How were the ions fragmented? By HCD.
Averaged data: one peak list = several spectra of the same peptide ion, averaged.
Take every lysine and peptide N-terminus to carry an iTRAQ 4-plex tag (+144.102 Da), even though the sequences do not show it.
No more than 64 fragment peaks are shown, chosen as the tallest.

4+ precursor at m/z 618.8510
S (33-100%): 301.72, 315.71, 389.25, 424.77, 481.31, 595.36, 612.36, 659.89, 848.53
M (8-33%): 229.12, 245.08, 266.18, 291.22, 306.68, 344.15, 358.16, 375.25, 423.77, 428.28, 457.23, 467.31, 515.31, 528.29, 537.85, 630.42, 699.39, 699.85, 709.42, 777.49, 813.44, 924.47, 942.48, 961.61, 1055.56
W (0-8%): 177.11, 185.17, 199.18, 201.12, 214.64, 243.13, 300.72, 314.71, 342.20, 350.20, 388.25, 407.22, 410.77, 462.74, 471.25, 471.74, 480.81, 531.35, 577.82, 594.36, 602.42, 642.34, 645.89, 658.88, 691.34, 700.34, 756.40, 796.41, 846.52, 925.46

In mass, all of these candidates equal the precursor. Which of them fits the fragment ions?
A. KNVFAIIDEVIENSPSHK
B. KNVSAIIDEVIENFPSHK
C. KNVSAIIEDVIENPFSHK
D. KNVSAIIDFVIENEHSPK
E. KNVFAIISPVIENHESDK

A, sequence KNVFAIIDEVIENSPSHK. b and y ions matched: 32 for A, 10 for B, 8 for C, 7 for D and 14 for E.

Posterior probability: 99%
Matched peaks: 201.12 internal ID-CO, 214.64 y2++, 229.12 internal ID, 243.13 internal IE, 245.08 internal DE, 266.18 b2++, 291.22 y1+, 306.68 y4++, 315.71 b3++, 342.20 internal IID, 344.15 internal DEV, 350.20 y5++, 358.16 internal IDE, 389.25 b4++, 407.22 y6++, 424.77 b5++, 428.28 y2+, 457.23 internal IDEV, 462.74 y7-H2O++, 471.25 internal IIDE, 471.74 y7++, 481.31 b6++, 515.31 y3+, 528.29 y8++, 531.35 b2+, 537.85 b7++, 577.82 y9++, 595.36 b8++, 602.42 a3+, 612.36 y4+, 630.42 b3+, 642.34 y10++, 659.89 b9++, 691.34 y11-NH3++, 699.39 y5+, 699.85 y11++, 709.42 b10++, 756.40 y12++, 777.49 b4+, 796.41 y6-NH3+, 813.44 y6+, 848.53 b5+, 924.47 y7-H2O+, 925.46 y7-NH3+, 942.48 y7+, 961.61 b6+, 1055.56 y8+